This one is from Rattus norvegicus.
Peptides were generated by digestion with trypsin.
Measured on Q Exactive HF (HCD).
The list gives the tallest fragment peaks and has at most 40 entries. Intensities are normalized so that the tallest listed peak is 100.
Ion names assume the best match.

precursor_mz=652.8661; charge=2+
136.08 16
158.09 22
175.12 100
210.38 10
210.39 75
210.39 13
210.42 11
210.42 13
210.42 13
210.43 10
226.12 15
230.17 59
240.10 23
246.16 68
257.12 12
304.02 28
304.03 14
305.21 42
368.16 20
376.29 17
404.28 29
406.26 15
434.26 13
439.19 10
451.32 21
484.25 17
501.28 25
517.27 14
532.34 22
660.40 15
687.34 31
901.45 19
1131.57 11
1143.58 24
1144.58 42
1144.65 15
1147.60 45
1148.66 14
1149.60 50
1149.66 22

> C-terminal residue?
The residue is arginine (R).

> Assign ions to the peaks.
175.12 → y1
246.16 → y2
517.27 → y5
901.45 → y8
404.28 → b1
532.34 → b2
660.40 → b3
158.09 → y1-NH3
376.29 → a1
305.21 → cleaved tag

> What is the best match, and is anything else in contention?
{"[TMTpro]-VQQQAAEAR": "99%"}

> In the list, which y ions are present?
y1, y2, y5 and y8.

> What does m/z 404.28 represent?
m/z 404.28 = b1; the first residue (V), charge 1+.